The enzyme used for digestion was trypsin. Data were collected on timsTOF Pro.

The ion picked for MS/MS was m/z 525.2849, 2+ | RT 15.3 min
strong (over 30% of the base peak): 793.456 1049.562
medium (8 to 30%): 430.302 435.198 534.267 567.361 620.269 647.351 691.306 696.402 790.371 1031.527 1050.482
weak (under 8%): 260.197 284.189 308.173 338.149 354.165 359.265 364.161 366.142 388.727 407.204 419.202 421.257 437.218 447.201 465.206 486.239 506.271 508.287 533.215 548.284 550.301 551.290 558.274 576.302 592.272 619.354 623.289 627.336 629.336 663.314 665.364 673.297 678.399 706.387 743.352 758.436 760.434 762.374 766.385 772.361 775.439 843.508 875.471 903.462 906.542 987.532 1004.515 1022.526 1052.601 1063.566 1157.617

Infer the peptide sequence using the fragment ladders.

Taking the precursor at m/z 525.2849 with its charge of 2+, we get a neutral mass of 1048.555 Da.

y series, read from the C-terminus, starting from water plus a proton (19.018):
y2 260.197: +241.179 = a gap consistent with K + L/I
y3 359.265: +99.068 = V
y4 430.302: +71.037 = A
y5 567.361: +137.059 = H
y6 696.402: +129.041 = E
y7 793.456: +97.054 = P
y8 906.542: +113.086 = L/I
Step from the final y ion to the whole peptide (MH+): 143.02 = D with the terminal +27.99

b ladder, starting at 1.007 for a proton, read from the N-terminus:
b 354.165: +353.158 = a gap (residues unknown)
b 620.269: +266.104 = a gap consistent with E + H
b 691.306: +71.037 = A
b 790.371: +99.065 = V
b 903.462: +113.091 = L/I
Difference between MH+ less water and the last b ion: 128.09 = K

Peptide matched to the spectrum: (fo)-DLPEHAVLK, computed mass 1048.555 Da. Caveat: nothing in these steps tells L from I.

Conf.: 0.90
Ions assigned:
260.197 → y2
284.189 → y5++
308.173 → int(HAV)
354.165 → b3
359.265 → y3
364.161 → int(PEH)
421.257 → int(HAVL)
430.302 → y4
435.198 → int(PEHA)
534.267 → int(PEHAV)
567.361 → y5
592.272 → a5
620.269 → b5
647.351 → int(PEHAVL)
663.314 → a6
673.297 → b6-H2O
678.399 → y6-H2O
691.306 → b6
696.402 → y6
762.374 → a7
772.361 → b7-H2O
775.439 → y7-H2O
790.371 → b7
793.456 → y7
903.462 → b8
906.542 → y8
1049.562 → prec